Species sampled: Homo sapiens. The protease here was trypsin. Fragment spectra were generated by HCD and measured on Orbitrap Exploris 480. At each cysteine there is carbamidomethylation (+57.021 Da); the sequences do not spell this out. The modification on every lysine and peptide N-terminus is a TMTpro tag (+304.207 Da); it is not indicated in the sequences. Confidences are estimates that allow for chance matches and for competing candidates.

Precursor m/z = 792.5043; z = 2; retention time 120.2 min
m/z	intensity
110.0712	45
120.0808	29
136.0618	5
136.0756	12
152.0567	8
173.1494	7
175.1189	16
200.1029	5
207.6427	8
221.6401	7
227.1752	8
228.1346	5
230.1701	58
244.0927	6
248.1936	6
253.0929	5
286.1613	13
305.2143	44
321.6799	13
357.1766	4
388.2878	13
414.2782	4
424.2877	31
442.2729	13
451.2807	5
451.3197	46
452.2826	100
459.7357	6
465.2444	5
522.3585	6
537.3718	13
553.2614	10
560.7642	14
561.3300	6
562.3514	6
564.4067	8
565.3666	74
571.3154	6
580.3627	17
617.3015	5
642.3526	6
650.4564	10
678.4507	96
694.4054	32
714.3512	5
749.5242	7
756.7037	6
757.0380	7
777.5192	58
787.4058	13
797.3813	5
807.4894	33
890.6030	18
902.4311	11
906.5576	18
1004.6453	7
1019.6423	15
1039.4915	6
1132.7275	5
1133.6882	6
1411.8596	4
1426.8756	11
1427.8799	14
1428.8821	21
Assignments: 120.0808 [F immonium], 227.1752 [int. IL], 228.1346 [int. LN], 244.0927 [int. NE], 305.2143 [intact tag], 357.1766 [int. LNE], 424.2877 [a1], 451.3197 [y1], 452.2826 [b1], 537.3718 [a2], 562.3514 [y2-H2O], 565.3666 [b2], 580.3627 [y2], 650.4564 [a3], 678.4507 [b3], 694.4054 [y3], 749.5242 [a4], 777.5192 [b4], 807.4894 [y4], 890.6030 [b5], 906.5576 [y5], 1004.6453 [b6], 1019.6423 [y6], 1132.7275 [y7], 1133.6882 [b7]
Putative peptide: FILVLNEK (0.99)
Modified residues: only the fixed ones
Calculated monoisotopic mass: 1582.9944 Da
Error: -0.2 ppm
Intensity explained: 62%
Backbone bonds with an ion: 7 of 7
Taxon: Homo sapiens
Precursor neutral mass: 1582.994 Da